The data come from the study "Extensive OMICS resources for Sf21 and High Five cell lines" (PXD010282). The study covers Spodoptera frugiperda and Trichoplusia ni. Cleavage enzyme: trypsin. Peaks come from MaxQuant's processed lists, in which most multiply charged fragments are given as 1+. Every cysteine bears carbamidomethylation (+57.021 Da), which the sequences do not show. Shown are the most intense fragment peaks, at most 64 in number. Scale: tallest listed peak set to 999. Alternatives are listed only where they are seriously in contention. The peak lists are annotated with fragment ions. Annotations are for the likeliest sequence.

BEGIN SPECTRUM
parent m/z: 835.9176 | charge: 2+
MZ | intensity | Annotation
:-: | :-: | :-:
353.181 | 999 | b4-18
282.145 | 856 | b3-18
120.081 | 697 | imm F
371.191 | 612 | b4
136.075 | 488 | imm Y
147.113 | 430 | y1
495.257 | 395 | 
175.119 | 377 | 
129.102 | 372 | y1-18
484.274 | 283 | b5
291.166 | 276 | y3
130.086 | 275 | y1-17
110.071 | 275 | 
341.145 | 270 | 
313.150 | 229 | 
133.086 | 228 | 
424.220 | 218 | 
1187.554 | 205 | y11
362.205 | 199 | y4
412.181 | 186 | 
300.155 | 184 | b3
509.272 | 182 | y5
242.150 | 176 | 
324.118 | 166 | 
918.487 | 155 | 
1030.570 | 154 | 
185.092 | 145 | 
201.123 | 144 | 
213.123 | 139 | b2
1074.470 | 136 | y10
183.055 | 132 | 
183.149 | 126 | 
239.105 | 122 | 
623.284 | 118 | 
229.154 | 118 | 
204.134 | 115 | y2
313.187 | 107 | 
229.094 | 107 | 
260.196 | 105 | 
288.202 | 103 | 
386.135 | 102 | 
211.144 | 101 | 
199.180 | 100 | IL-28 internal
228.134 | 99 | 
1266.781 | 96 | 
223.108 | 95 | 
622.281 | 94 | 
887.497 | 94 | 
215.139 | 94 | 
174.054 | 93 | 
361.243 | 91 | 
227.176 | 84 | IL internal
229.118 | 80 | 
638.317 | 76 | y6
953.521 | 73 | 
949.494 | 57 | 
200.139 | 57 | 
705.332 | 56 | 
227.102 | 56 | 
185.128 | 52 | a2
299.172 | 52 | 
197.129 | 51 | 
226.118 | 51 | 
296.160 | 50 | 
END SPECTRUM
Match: [Formyl]-IASAILESGYEFASGK
Confidence: fairly high, 90%
PTMs: formylation on the N-terminus
Chemical formula: C75H115N17O26
Theoretical neutral mass: 1669.8199 Da
Error: +0.4 ppm
Explained intensity: 54%